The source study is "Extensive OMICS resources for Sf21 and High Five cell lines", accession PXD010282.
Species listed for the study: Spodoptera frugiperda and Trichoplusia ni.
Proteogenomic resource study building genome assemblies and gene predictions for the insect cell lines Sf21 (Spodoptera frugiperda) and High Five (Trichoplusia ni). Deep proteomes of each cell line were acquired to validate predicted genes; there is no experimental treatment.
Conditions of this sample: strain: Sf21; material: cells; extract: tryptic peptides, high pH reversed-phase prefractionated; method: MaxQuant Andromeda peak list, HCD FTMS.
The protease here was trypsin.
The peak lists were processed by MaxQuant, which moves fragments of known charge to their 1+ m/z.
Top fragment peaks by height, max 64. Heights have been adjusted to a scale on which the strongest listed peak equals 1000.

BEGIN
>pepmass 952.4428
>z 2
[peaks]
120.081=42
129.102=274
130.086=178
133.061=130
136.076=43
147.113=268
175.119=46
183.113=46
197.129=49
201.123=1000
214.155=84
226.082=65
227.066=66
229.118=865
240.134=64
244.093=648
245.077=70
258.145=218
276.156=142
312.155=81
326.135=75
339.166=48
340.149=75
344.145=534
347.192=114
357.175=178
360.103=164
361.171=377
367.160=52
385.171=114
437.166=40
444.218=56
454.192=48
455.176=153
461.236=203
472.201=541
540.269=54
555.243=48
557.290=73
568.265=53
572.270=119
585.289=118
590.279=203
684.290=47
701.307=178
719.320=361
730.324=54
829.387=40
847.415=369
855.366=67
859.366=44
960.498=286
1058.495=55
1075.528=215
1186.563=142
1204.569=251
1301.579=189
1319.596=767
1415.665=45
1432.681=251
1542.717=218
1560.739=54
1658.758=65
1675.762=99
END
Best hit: DLDQIDEDIKEENAEK
Assignment confidence: 99%
Mods: none | Molecular formula: C78H126N20O35 | Monoisotopic mass: 1902.8694 Da | Error: +0.8 ppm | Intensity explained: 85% | Bond coverage: 14 of 15 | Neutral mass: 1902.871 Da
Fragment annotation:
129.102 → y1-H2O
130.086 → y1-NH3
147.113 → y1
201.123 → a2
227.066 → internal-DE-H2O
229.118 → b2
244.093 → internal-DQ
245.077 → internal-DE
258.145 → y2-H2O
276.156 → y2
326.135 → b3-H2O
344.145 → b3
347.192 → y3
357.175 → internal-LDQ
360.103 → internal-DED
454.192 → b4-H2O
455.176 → b4-NH3
461.236 → y4
472.201 → b4
557.290 → a5
568.265 → b5-NH3
572.270 → y5-H2O
585.289 → b5
590.279 → y5
701.307 → y6-H2O
719.320 → y6
829.387 → y14-H2O++
847.415 → y7
960.498 → y8
1058.495 → y9-NH3
1075.528 → y9
1186.563 → y10-H2O
1204.569 → y10
1301.579 → y11-H2O
1319.596 → y11
1415.665 → y12-NH3
1432.681 → y12
1542.717 → y13-H2O
1560.739 → y13
1675.762 → y14